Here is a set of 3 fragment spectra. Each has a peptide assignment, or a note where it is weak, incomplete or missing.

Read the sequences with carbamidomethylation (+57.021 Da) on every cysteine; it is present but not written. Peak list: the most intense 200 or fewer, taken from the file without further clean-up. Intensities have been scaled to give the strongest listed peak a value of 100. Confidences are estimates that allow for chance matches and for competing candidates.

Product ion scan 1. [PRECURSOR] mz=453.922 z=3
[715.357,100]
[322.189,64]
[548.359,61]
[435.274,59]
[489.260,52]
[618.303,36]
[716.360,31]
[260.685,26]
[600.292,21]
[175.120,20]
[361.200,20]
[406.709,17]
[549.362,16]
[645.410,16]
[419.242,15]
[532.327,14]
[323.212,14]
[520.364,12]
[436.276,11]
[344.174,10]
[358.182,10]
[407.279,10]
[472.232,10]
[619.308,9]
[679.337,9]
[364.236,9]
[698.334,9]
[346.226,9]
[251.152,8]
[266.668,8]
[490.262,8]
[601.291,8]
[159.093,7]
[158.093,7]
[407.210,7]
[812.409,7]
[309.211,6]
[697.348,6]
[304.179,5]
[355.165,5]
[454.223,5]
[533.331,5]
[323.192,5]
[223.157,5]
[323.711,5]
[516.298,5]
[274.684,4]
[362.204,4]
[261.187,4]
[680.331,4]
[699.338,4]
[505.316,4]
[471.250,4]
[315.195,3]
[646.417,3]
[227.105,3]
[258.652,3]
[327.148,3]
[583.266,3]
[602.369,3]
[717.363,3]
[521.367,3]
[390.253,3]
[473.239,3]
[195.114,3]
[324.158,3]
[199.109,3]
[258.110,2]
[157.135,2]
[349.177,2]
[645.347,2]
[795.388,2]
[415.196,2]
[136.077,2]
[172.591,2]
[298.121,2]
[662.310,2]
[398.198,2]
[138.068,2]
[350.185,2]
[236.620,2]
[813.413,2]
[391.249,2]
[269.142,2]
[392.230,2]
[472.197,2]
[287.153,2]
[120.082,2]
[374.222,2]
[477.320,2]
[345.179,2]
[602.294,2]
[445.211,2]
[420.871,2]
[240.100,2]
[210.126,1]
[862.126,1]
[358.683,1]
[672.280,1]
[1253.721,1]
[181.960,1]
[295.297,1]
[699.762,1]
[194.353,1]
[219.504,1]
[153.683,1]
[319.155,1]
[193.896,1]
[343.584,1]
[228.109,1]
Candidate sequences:
  ALHILPPEQWR - secure, 99%
Peak identities:
y1: 175.120
y2: 361.200
y3: 489.260
y4: 618.303
y5: 715.357
y5^2+: 358.182
y6: 812.409
y6^2+: 406.709
b3: 322.189
b4: 435.274
b5: 548.359
b5^2+: 274.684
b6: 645.410
b6^2+: 323.212
y1-17: 158.093
y2-17: 344.174
y2-17^2+: 172.591
y3-18: 471.250
y3-17: 472.232
y3-17^2+: 236.620
y4-18: 600.292
y5-18: 697.348
y5-17: 698.334
y5-18^2+: 349.177
y6-17: 795.388
y6-17^2+: 398.198
b3-18: 304.179
a2: 157.135
a4: 407.279
a5: 520.364
int PP: 195.114
int PE-28: 199.109
int LH-28: 223.157
int PE: 227.105
int EQ-18: 240.100
int LH: 251.152
int EQ: 258.110
int PPE: 324.158
int PEQ: 355.165
int LHI: 364.236
int LHIL: 477.320
imm(W): 159.093
int PE isotope: 228.109
b3 isotope: 323.192
b6^2+ isotope: 323.711
y2-17 isotope: 345.179
y5^2+ isotope: 358.683
y2 isotope: 362.204
y6^2+ isotope: 407.210
b4 isotope: 436.276
y3-17 isotope: 473.239
y3 isotope: 490.262
a5 isotope: 521.367
b5 isotope: 549.362
y4-18 isotope: 601.291
y4-18 2nd isotope: 602.294
y4 isotope: 619.308
b6 isotope: 646.417
y5-17 isotope: 699.338
y5 isotope: 716.360
y5 2nd isotope: 717.363
y6 isotope: 813.413

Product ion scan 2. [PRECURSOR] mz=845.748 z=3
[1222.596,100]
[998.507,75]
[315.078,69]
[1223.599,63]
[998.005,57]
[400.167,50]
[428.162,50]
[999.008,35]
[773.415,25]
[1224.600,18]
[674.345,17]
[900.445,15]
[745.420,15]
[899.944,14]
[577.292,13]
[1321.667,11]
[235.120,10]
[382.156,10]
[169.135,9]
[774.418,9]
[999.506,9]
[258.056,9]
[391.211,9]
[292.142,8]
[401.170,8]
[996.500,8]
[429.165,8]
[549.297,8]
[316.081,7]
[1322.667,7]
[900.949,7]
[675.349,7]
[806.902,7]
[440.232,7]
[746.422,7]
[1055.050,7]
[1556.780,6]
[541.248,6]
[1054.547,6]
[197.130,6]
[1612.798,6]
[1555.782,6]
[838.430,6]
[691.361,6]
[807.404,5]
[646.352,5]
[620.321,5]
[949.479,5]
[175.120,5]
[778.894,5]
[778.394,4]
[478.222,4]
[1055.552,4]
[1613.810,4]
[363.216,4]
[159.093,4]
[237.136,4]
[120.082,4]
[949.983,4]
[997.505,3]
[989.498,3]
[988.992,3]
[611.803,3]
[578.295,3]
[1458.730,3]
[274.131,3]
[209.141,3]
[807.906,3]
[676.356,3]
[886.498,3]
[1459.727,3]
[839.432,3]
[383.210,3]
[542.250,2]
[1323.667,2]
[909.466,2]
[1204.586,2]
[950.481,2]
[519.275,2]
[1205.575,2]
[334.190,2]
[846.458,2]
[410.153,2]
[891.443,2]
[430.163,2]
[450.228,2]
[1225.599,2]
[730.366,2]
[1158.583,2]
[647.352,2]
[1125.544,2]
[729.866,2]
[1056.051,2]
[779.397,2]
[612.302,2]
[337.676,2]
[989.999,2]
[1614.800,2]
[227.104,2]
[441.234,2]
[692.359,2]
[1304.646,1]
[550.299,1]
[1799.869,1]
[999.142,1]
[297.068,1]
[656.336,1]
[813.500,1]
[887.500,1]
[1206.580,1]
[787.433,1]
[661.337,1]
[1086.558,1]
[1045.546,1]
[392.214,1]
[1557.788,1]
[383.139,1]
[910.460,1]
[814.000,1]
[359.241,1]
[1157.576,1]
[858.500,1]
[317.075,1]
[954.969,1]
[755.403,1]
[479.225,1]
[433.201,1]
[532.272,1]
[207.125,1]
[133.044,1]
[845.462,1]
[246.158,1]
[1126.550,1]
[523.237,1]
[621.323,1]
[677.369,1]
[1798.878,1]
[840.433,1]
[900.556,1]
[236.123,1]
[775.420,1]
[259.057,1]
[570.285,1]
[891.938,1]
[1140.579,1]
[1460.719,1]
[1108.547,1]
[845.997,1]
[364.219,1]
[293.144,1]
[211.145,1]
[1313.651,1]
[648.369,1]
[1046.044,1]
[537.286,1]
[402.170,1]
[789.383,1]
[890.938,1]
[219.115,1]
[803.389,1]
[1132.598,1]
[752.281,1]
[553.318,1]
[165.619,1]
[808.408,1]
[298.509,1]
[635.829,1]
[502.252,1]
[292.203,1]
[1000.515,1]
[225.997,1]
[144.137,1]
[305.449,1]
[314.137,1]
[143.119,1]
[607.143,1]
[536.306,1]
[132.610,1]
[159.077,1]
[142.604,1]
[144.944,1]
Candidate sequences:
  CN(-17.03)GLLPVWGPHVPESAFATCLAR - favoured, 75%
Peak identities:
y1: 175.120
y2: 246.158
y3: 359.241
y4: 519.275
y5: 620.321
y6: 691.361
y7: 838.430
y8: 909.466
y9: 996.500
y10: 1125.544
y11: 1222.596
y11^2+: 611.803
y12: 1321.667
y12^2+: 661.337
y13: 1458.730
y13^2+: 729.866
y14: 1555.782
y14^2+: 778.394
y15: 1612.798
y15^2+: 806.902
y16: 1798.878
y16^2+: 899.944
y17^2+: 949.479
y18^2+: 998.005
y19^2+: 1054.547
b2: 258.056
b3: 315.078
b4: 428.162
b5: 541.248
b12: 1313.651
y4-17: 502.252
y11-18: 1204.586
y12-17: 1304.646
y16-18^2+: 890.938
y18-18^2+: 988.992
y19-18^2+: 1045.546
b3-18: 297.068
b4-18: 410.153
b5-18: 523.237
a1: 133.044
a4: 400.167
int SA: 159.077
int PV-28: 169.135
int PV: 197.130
int PH-28: 207.125
int HV-28: 209.141
int LP: 211.145
int AF: 219.115
int PE: 227.104
int PH: 235.120
int HV: 237.136
int GPH: 292.142
int PES: 314.137
int PHV: 334.190
int PVW: 383.210
int GPHV: 391.211
int PVWG: 440.232
int WGPH: 478.222
int PVWGP: 537.286
int PVWGPH: 674.345
imm(F): 120.082
imm(W): 159.093
int PH isotope: 236.123
b2 isotope: 259.057
int GPH isotope: 293.144
b3 isotope: 316.081
int GPHV isotope: 392.214
a4 isotope: 401.170
a4 2nd isotope: 402.170
b4 isotope: 429.165
int PVWG isotope: 441.234
int WGPH isotope: 479.225
b5 isotope: 542.250
y11^2+ isotope: 612.302
y5 isotope: 621.323
int PVWGPH isotope: 675.349
int PVWGPH 2nd isotope: 676.356
y6 isotope: 692.359
y13^2+ isotope: 730.366
y14^2+ isotope: 778.894
y14^2+ 2nd isotope: 779.397
y15^2+ isotope: 807.404
y15^2+ 2nd isotope: 807.906
y15^2+ 3rd isotope: 808.408
y7 isotope: 839.432
y7 2nd isotope: 840.433
y16^2+ isotope: 900.445
y16^2+ 2nd isotope: 900.949
y17^2+ isotope: 949.983
y17^2+ 2nd isotope: 950.481
y18-18^2+ isotope: 989.498
y18-18^2+ 2nd isotope: 989.999
y9 isotope: 997.505
y18^2+ isotope: 998.507
y18^2+ 2nd isotope: 999.008
y18^2+ 3rd isotope: 999.506
y19-18^2+ isotope: 1046.044
y19^2+ isotope: 1055.050
y19^2+ 2nd isotope: 1055.552
y19^2+ 3rd isotope: 1056.051
y10 isotope: 1126.550
y11 isotope: 1223.599
y11 2nd isotope: 1224.600
y11 3rd isotope: 1225.599
y12 isotope: 1322.667
y12 2nd isotope: 1323.667
y13 isotope: 1459.727
y13 2nd isotope: 1460.719
y14 isotope: 1556.780
y14 2nd isotope: 1557.788
y15 isotope: 1613.810
y15 2nd isotope: 1614.800
y16 isotope: 1799.869

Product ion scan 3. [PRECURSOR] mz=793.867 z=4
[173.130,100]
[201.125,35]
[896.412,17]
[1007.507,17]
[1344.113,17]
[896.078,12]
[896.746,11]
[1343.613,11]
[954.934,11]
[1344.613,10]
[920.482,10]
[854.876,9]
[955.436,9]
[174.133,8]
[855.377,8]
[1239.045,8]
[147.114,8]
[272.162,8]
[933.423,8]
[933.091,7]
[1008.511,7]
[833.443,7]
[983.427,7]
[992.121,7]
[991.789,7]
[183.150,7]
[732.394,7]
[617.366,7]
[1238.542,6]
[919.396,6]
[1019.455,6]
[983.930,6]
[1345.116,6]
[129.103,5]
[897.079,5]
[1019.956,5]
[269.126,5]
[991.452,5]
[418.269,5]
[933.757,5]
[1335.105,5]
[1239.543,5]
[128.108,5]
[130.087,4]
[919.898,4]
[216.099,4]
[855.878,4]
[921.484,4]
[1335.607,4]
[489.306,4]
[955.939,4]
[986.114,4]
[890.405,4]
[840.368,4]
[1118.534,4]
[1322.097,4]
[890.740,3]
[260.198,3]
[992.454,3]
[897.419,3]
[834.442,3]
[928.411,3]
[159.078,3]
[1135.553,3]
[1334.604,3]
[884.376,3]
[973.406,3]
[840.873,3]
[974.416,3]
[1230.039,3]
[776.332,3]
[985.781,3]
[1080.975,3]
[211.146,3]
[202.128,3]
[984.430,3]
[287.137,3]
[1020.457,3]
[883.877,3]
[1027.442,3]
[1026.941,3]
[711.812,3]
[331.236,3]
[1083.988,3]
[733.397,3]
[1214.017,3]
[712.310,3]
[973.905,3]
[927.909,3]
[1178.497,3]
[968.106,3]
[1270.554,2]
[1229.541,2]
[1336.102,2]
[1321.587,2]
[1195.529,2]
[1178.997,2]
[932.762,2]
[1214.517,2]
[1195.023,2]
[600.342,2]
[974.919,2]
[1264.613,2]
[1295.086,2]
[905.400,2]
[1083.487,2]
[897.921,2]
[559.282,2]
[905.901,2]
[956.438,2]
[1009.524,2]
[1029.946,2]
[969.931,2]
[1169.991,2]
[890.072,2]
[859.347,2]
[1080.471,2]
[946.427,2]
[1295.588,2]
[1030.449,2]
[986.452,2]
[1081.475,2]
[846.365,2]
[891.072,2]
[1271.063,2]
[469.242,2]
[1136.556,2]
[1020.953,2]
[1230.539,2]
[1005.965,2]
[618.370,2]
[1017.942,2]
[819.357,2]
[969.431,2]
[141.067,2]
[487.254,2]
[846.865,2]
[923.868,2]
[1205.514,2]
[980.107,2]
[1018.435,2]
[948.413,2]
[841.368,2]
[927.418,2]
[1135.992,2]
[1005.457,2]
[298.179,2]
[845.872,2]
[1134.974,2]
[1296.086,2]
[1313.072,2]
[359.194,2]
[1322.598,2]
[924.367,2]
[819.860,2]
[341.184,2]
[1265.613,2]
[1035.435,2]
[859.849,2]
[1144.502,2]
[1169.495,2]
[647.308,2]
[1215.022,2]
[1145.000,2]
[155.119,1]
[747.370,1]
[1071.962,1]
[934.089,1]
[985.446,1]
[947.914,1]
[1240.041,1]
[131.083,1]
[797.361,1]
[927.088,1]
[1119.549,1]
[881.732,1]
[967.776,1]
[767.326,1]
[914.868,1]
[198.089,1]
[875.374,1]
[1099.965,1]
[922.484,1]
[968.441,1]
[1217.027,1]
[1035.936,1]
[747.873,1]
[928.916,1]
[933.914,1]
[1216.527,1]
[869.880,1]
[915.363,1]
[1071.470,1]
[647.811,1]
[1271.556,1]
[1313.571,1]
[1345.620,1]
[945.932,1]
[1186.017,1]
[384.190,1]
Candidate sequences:
  TVASQPISTQTLVEGENDEQSSTDQASAIK + a calcium ion in place of two protons (+37.947 Da) (site open) - probable, 90%
Peak identities:
y1: 147.114
y2: 260.198
y3: 331.236
y4: 418.269
y5: 489.306
y6: 617.366
y7: 732.394
y8: 833.443
y9: 920.482
y10: 1007.507
y12: 1264.613
y16^2+: 840.368
y17^2+: 923.868
y18^2+: 973.406
y19^2+: 1029.946
y20^2+: 1080.471
y21^2+: 1144.502
y22^2+: 1195.023
y23^2+: 1238.542
y24^2+: 1295.086
y25^2+: 1343.613
b2: 201.125
b3: 272.162
b4: 359.194
b5: 487.254
y1-18: 129.103
y1-17: 130.087
y6-17: 600.342
y11-17: 1118.534
y11-18^2+: 559.282
y17-18^2+: 914.868
y20-18^2+: 1071.470
y21-17^2+: 1135.992
y22-18^2+: 1186.017
y23-18^2+: 1229.541
y25-18^2+: 1334.604
b4-18: 341.184
b5-18: 469.242
a2: 173.130
int AS-28: 131.083
int AS-18: 141.067
int AS: 159.078
int PI-28: 183.150
int SQ-18: 198.089
int PI: 211.146
int SQ: 216.099
int ASQ-18: 269.126
int ASQ: 287.137
int PIS: 298.179
int ASQP: 384.190
a2 isotope: 174.133
b2 isotope: 202.128
y6 isotope: 618.370
y7 isotope: 733.397
y8 isotope: 834.442
y16^2+ isotope: 840.873
y16^2+ 2nd isotope: 841.368
y17-18^2+ isotope: 915.363
y9 isotope: 921.484
y9 2nd isotope: 922.484
y17^2+ isotope: 924.367
y18^2+ isotope: 973.905
y10 isotope: 1008.511
y19^2+ isotope: 1030.449
y20-18^2+ isotope: 1071.962
y20^2+ isotope: 1080.975
y20^2+ 2nd isotope: 1081.475
y21^2+ isotope: 1145.000
y22^2+ isotope: 1195.529
y23-18^2+ isotope: 1230.039
y23-18^2+ 2nd isotope: 1230.539
y23^2+ isotope: 1239.045
y23^2+ 2nd isotope: 1239.543
y23^2+ 3rd isotope: 1240.041
y12 isotope: 1265.613
y24^2+ isotope: 1295.588
y24^2+ 2nd isotope: 1296.086
y25-18^2+ isotope: 1335.105
y25-18^2+ 2nd isotope: 1335.607
y25-18^2+ 3rd isotope: 1336.102
y25^2+ isotope: 1344.113
y25^2+ 2nd isotope: 1344.613
y25^2+ 3rd isotope: 1345.116

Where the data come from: Proteolytic enzyme: trypsin. The spectra come from Orbitrap Exploris 480, and fragmentation was by HCD.